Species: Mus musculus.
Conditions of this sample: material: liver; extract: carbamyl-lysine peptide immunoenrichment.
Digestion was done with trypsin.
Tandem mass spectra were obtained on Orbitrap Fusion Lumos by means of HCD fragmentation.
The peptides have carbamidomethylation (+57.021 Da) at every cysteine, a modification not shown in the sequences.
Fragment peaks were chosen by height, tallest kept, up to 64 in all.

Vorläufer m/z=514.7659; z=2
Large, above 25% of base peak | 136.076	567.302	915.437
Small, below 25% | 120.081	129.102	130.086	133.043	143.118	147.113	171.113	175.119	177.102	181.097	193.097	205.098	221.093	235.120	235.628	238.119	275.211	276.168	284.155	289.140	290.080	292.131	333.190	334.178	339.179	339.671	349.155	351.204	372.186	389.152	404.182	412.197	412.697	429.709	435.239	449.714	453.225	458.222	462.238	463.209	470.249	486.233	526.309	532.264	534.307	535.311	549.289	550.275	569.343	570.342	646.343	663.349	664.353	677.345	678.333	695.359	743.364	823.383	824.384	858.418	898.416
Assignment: IGYQPHGTR
How sure: high, 99%
Formula: C45H69N15O13
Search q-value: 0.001
Species: Mus musculus
Termini: one end was not made by the enzyme
Explained peaks: [(567.302, "y5"), (915.437, "y8"), (136.076, "imm Y"), (695.359, "y6"), (458.222, "y8²⁺"), (858.418, "y7"), (333.190, "y3"), (470.249, "y4"), (339.671, "b6-H2O²⁺"), (678.333, "b6-H2O"), (292.131, "int YQ"), (284.155, "y5²⁺"), (193.097, "int GY-CO"), (898.416, "y8-NH3"), (339.179, "y6-H2O²⁺"), (334.178, "b3"), (175.119, "y1"), (221.093, "int GY"), (550.275, "y5-NH3"), (235.120, "int PH"), (171.113, "b2"), (349.155, "int GYQ"), (235.628, "y4²⁺"), (429.709, "y7²⁺"), (677.345, "y6-H2O"), (462.238, "b4"), (449.714, "y8-NH3²⁺"), (276.168, "y2"), (143.118, "a2"), (549.289, "y5-H2O"), (453.225, "y4-NH3")]